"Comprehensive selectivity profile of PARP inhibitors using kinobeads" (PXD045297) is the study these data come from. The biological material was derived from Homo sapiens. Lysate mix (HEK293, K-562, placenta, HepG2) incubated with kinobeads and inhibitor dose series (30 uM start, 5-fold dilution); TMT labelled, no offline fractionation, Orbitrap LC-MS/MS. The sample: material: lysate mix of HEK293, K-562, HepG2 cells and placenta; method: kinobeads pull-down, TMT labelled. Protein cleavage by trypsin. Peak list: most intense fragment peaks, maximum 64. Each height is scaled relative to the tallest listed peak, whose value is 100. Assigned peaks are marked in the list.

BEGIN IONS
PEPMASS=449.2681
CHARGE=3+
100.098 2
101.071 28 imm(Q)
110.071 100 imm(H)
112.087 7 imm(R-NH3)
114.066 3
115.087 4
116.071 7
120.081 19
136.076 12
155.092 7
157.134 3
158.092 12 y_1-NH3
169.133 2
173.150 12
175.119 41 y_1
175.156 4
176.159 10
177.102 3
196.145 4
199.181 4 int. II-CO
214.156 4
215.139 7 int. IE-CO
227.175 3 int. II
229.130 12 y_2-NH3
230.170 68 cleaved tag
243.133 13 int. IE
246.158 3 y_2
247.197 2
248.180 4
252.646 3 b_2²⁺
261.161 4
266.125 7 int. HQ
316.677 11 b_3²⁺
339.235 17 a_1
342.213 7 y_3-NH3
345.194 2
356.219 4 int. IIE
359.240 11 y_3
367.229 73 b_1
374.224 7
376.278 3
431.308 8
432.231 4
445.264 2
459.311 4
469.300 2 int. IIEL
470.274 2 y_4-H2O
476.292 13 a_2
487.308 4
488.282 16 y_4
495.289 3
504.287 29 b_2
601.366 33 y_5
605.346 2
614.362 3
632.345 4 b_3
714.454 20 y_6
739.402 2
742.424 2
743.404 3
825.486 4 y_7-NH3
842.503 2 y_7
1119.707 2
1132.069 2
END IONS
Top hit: (tmt)-HHQIIELAR
Conf.: secure
Molecular formula: C57[13C]4H101N18[15N]O15 | Precursor mass error: -0.3 ppm | Bonds covered: 8 of 8 | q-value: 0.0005 | Observed mass: 1344.782 Da | Peptide ends: one end was not made by the enzyme | Order taken from the database: none